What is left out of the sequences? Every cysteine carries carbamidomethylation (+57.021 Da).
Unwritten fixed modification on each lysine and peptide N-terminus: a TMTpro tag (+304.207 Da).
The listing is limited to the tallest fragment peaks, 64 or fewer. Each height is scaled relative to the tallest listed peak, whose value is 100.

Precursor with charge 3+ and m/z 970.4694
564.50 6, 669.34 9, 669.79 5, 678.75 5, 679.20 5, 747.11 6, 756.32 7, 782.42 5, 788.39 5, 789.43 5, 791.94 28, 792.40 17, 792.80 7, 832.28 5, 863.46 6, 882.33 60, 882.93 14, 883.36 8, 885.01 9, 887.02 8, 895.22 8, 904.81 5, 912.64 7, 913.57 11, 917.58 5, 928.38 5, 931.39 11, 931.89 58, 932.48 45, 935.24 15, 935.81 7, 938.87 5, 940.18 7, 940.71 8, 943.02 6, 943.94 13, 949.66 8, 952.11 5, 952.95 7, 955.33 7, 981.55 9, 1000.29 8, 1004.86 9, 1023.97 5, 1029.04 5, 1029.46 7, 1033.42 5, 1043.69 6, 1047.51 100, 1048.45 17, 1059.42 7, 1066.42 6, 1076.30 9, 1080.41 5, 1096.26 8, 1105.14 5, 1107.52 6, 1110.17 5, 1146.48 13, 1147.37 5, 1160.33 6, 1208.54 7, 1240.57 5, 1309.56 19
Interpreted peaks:
y5 679.20
b5 788.39
b13-H2O^2 791.94
y6 792.40
y7 863.46
b14^2 882.33
b15^2 931.89
y9-H2O 1029.46
y9 1047.51
y9 isotope 1048.45
b8 1107.52
y10 1146.48
y10 isotope 1147.37
b9 1208.54
y11 1309.56
Leading candidate: ALIGEMGMTFSSAYVPSALCCPSR (90%)
Chemical formula: C119[13C]7H202N30[15N]2O38S4
Monoisotopic mass: 2908.3916 Da
Precursor error: -1.8 ppm
Bonds covered: 9 of 23
Observed mass: 2908.386 Da

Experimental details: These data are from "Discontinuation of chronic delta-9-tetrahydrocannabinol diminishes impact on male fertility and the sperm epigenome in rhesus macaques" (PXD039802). This sample is of Macaca mulatta origin. Conditions of this sample: run type: fraction series; material: seminal fluid; mixed conditions: pre-THC, moderate THC, heavy THC and post-discontinuation samples plus pooled reference. Digestion of the proteins employed trypsin. The mass spectrometer was Orbitrap Fusion. Low-resolution MS/MS; allow 0.5 m/z on fragment masses.